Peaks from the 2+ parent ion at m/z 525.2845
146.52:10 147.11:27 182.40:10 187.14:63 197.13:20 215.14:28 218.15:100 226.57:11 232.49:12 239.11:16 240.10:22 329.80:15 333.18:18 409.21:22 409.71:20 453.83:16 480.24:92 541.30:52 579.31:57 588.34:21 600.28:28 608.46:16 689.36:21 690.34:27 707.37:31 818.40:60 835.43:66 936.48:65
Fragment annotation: 147.11 (y1 +K), 218.15 (y2 +A), 333.18 (y3 +D), 480.24 (y4 +F), 579.31 (y5 +V), 707.37 (y6 +Q), 835.43 (y7 +Q), 936.48 (y8 +T), 215.14 (b2 +LT), 689.36 (y6-H2O), 690.34 (y6-NH3), 818.40 (y7-NH3), 409.21 (y7-H2O++), 197.13 (b2-H2O), 187.14 (a2)
Possible peptides:
* LTQQVFDAK (prob. 0.99)
Elemental formula: C47H76N12O15
Monoisotopic mass: 1048.5553 Da
Precursor mass error: -0.8 ppm
Cleavages seen: 8 of 8
Protein match: Tubulin beta chain (TUBB, P07437)
Position in protein: 289-297
Taxon: Homo sapiens
Observed mass: 1048.554 Da
Specificity: one end was not made by the enzyme
Residues the ladder does not order: none

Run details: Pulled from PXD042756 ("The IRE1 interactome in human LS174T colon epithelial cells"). organism=Homo sapiens. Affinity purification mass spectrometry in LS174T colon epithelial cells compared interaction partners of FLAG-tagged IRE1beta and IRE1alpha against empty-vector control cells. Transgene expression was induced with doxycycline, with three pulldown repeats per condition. Sample details: strain: LS174T; material: colon epithelial cell line. The digest was prepared with trypsin. Which instrument? Q Exactive. Processing: isotope clusters collapsed and converted to charge 1; other peaks left as measured.